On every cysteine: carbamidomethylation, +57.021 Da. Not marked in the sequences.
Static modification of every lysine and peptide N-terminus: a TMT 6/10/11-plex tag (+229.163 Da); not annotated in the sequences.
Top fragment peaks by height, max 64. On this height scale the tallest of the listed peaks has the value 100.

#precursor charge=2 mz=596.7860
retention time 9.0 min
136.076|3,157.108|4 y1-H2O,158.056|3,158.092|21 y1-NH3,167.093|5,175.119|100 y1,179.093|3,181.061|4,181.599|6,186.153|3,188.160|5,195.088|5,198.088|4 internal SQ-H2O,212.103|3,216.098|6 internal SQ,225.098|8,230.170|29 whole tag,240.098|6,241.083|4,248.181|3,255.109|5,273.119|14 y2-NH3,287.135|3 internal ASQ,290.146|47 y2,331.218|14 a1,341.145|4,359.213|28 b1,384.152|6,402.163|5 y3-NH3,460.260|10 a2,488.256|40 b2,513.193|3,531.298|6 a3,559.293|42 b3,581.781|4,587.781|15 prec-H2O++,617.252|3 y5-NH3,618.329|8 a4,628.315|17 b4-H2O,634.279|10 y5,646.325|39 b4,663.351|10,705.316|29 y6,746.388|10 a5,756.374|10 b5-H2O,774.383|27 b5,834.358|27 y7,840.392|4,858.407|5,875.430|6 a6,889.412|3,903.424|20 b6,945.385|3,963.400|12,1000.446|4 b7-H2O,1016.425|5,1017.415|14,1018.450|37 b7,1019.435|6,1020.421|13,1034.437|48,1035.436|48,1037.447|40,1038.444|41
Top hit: EEASQEDR
ID confidence: secure, 99%
Mods: only the fixed ones; Elemental formula: C44[13C]4H78N13[15N]O21; Theoretical neutral mass: 1191.5570 Da; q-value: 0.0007; Taxon: Rattus norvegicus; Neutral mass: 1191.557 Da

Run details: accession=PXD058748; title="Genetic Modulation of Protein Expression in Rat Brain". Material from Rattus norvegicus was analysed. Sample conditions: material: whole brain. The peptides come from proteins digested with trypsin. Acquisition: HCD on Orbitrap Fusion.